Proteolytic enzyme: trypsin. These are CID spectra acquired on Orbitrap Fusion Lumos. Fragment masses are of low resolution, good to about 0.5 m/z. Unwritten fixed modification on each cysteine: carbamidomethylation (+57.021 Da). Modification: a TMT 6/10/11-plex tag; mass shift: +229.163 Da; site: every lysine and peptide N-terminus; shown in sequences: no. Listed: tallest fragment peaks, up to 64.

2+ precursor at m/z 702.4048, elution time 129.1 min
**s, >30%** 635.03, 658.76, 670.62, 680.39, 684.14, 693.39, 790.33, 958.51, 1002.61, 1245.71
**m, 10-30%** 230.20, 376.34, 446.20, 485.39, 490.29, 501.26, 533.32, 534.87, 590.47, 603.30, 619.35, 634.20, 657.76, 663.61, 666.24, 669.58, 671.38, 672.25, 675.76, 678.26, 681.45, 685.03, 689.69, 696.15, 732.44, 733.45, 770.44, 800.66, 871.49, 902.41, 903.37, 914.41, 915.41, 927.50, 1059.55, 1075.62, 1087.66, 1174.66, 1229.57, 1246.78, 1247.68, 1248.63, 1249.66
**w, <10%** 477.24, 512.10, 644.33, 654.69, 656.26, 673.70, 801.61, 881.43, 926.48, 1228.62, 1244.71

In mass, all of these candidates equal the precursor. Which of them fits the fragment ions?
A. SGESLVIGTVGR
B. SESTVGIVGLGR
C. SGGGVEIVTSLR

Answer: B (SESTVGIVGLGR).

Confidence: 0.99
Identified fragments: b2 (446.20), y5 (501.26), b3 (533.32), b4 (634.20), prec-H2O++ (693.39), y8 (770.44), b6 (790.33), y9 (871.49), b7 (903.37), y10 (958.51), b8 (1002.61), b9 (1059.55), y11 (1087.66), b11 (1229.57)